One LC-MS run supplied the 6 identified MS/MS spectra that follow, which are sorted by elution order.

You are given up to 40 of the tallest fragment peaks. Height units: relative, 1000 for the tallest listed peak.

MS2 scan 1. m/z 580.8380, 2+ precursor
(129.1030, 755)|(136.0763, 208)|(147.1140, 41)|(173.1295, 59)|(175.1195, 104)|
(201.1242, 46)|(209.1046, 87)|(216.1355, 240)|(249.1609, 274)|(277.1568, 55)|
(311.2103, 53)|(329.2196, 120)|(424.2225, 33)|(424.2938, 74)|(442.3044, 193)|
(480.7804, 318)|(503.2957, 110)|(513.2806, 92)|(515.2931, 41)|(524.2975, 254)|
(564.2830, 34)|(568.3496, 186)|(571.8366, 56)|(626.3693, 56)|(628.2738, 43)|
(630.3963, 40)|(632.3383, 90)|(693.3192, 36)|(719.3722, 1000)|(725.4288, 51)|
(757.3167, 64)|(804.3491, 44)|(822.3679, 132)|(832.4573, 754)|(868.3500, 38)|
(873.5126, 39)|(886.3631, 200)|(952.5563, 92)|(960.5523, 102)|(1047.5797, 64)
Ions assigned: 175.1195 is y1, 503.2957 is y4, 632.3383 is y5, 719.3722 is y6, 832.4573 is y7, 960.5523 is y8, 480.7804 is y8 2+, 1047.5797 is y9, 524.2975 is y9 2+, 201.1242 is b2, 329.2196 is b3, 442.3044 is b4, 515.2931 is y9-H2O 2+, 311.2103 is b3-H2O, 424.2938 is b4-H2O, 173.1295 is a2, 571.8366 is prec-H2O 2+, 216.1355 is int SK
Best candidate: LSKISETLNR - very strong, 99%

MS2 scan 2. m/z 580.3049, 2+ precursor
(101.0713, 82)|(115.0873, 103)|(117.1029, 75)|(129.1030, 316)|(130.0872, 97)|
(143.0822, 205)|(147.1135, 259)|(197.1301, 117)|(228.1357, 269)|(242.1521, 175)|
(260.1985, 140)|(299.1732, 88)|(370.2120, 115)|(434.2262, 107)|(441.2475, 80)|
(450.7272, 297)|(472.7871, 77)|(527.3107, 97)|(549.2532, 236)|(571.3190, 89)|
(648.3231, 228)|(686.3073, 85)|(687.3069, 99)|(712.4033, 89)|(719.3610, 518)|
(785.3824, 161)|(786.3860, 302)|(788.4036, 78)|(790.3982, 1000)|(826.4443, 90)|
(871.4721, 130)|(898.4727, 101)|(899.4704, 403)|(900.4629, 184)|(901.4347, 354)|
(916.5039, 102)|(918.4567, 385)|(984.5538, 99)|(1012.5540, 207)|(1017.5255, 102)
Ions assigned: 147.1135 is y1, 434.2262 is y4, 549.2532 is y5, 648.3231 is y6, 719.3610 is y7, 790.3982 is y8, 918.4567 is y9, 1017.5255 is y10, 143.0822 is b2, 242.1521 is b3, 370.2120 is b4, 441.2475 is b5, 129.1030 is y1-H2O, 130.0872 is y1-NH3, 901.4347 is y9-NH3, 450.7272 is y9-H2O 2+, 115.0873 is a2, 228.1357 is int VQ, 299.1732 is int AVQ, 101.0713 is immonium Q
Best candidate: AAVQAAVDEASK - very strong, 99%

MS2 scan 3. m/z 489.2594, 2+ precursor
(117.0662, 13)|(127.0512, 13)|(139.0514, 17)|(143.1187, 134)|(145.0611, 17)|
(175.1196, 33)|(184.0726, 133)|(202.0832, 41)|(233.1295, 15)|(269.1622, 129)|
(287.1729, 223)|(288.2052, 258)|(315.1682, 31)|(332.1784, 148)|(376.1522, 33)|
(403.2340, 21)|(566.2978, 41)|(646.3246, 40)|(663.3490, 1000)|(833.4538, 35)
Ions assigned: 175.1196 is y1, 288.2052 is y2, 403.2340 is y3, 566.2978 is y4, 663.3490 is y5, 332.1784 is y5 2+, 833.4538 is y7, 145.0611 is b2, 202.0832 is b3, 315.1682 is b4, 646.3246 is y5-NH3, 127.0512 is b2-H2O, 184.0726 is b3-H2O, 117.0662 is a2, 287.1729 is a4, 376.1522 is int PYD
Best candidate: GSGIPYDLR - very strong, 99%

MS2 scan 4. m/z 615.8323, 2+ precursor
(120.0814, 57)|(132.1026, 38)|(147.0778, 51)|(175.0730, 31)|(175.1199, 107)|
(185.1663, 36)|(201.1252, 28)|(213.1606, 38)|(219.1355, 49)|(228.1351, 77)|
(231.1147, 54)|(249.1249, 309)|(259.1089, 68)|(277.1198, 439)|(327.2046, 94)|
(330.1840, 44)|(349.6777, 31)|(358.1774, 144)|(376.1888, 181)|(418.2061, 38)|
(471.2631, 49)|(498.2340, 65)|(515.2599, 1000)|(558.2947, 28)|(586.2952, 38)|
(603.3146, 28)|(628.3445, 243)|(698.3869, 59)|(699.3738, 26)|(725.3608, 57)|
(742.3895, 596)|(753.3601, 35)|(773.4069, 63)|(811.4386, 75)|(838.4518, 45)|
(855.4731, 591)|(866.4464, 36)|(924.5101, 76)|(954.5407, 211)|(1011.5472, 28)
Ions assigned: 175.1199 is y1, 418.2061 is y4, 515.2599 is y5, 628.3445 is y6, 742.3895 is y7, 855.4731 is y8, 954.5407 is y9, 277.1198 is b2, 376.1888 is b3, 603.3146 is b5, 498.2340 is y5-NH3, 725.3608 is y7-NH3, 838.4518 is y8-NH3, 259.1089 is b2-H2O, 358.1774 is b3-H2O, 471.2631 is b4-H2O, 586.2952 is b5-NH3, 698.3869 is b6-H2O, 699.3738 is b6-NH3, 249.1249 is a2, 185.1663 is int VL-CO, 213.1606 is int VL, 228.1351 is int LN, 327.2046 is int VLN, 120.0814 is immonium F
Best candidate: EFVLNIPGADR - very strong, 99%

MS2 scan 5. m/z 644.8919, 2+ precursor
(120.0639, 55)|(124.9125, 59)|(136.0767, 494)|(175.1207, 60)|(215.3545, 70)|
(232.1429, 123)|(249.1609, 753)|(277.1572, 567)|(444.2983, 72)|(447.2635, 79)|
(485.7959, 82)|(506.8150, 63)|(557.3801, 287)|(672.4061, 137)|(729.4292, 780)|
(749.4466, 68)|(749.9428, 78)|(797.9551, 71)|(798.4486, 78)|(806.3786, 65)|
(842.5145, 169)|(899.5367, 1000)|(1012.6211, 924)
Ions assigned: 175.1207 is y1, 232.1429 is y2, 444.2983 is y4, 557.3801 is y5, 672.4061 is y6, 729.4292 is y7, 842.5145 is y8, 899.5367 is y9, 1012.6211 is y10, 506.8150 is y10 2+, 277.1572 is b2, 447.2635 is b4, 249.1609 is a2, 136.0767 is immonium Y
Best candidate: YLLGLGDLLVGR - very strong, 99%

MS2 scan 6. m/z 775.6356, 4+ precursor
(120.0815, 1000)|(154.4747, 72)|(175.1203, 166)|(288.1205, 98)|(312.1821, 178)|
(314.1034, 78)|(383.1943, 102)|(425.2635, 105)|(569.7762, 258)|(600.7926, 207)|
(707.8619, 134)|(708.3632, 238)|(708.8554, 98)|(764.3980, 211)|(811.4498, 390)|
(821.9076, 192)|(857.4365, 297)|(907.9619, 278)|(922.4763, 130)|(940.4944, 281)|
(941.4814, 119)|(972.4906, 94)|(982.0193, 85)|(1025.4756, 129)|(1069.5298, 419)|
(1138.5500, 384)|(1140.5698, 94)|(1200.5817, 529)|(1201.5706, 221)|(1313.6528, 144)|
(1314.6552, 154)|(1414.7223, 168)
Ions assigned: 175.1203 is y1, 312.1821 is y2, 425.2635 is y3, 811.4498 is y7, 940.4944 is y8, 1069.5298 is y9, 1200.5817 is y10, 600.7926 is y10 2+, 1313.6528 is y11, 1414.7223 is y12, 707.8619 is y12 2+, 764.3980 is y13 2+, 821.9076 is y14 2+, 857.4365 is y15 2+, 907.9619 is y16 2+, 922.4763 is b8, 1138.5500 is b10, 569.7762 is b10 2+, 972.4906 is y17-H2O 2+, 941.4814 is b17-H2O 2+, 288.1205 is int TAD, 120.0815 is immonium F, 1314.6552 is y11 M+1
Best candidate: LGFDKVFDTDFTADLTIMEEGSELIHR - very strong, 99%

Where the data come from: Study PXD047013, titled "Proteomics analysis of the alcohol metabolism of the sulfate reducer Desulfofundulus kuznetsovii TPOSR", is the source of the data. Sample species: Desulfofundulus sp. TPOSR. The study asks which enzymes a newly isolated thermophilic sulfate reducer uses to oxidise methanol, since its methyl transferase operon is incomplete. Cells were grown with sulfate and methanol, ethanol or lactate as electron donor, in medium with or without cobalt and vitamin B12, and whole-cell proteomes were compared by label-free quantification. Recorded for this sample: strain: TPOSR (DSM 110707); genome: GCF_011393055.1; material: cells; treatment: methanol (20 mM) as electron donor; time: mid-exponential phase. The proteins were cleaved with trypsin. The fragmentation method was HCD, and the measurements were made on Orbitrap Exploris 480.